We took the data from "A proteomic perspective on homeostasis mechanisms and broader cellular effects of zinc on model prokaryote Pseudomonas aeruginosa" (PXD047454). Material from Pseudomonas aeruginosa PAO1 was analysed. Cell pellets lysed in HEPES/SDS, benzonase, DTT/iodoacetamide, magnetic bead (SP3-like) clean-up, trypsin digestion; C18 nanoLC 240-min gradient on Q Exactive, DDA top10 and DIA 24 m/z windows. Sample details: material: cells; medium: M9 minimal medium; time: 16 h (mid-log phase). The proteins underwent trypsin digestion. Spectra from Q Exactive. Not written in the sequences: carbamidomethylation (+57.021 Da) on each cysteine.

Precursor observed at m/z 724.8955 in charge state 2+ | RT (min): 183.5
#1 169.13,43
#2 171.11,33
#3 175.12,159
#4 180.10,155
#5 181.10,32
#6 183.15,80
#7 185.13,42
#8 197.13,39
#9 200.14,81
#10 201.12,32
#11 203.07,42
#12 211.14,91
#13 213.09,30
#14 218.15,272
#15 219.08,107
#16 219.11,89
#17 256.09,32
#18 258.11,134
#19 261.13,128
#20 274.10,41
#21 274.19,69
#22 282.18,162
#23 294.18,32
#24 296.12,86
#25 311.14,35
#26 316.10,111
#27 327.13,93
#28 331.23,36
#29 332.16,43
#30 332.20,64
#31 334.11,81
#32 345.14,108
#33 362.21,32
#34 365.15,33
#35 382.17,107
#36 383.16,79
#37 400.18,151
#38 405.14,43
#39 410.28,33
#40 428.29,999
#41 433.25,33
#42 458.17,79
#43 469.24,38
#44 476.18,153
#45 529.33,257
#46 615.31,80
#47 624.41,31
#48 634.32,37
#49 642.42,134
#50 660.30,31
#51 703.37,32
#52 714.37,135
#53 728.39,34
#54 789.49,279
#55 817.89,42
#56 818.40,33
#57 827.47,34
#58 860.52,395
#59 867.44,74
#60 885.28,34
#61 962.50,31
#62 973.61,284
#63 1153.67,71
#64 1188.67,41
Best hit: AADSMLAFLTPIAK, 99%
PTMs: none | Elemental formula: C66H109N15O19S | Calculated monoisotopic mass: 1447.7745 Da | Intensity explained: 70% | Backbone bonds with an ion: 10 of 13 | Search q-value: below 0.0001 | Protein match: 3-methylmercaptopropionyl-CoA dehydrogenase (PA0506, Q9I612) | Position in protein: 385-398 | Species: Pseudomonas aeruginosa | Precursor neutral mass: 1447.776 Da
Explained peaks:
218.15	y2
331.23	y3
428.29	y4
529.33	y5
642.42	y6
789.49	y7
860.52	y8
973.61	y9
258.11	b3
345.14	b4
476.18	b5
660.30	b7
200.14	y2-H2O
201.12	y2-NH3
410.28	y4-H2O
624.41	y6-H2O
327.13	b4-H2O
458.17	b5-H2O
183.15	internal PI-CO
185.13	internal LA
203.07	internal DS
211.14	internal PI
219.08	internal SM
219.11	internal AF
256.09	internal ADS-H2O
274.10	internal ADS
282.18	internal PIA
316.10	internal DSM-H2O
332.16	internal SML
332.20	internal LAF
334.11	internal DSM
362.21	internal FLT
405.14	internal ADSM
433.25	internal AFLT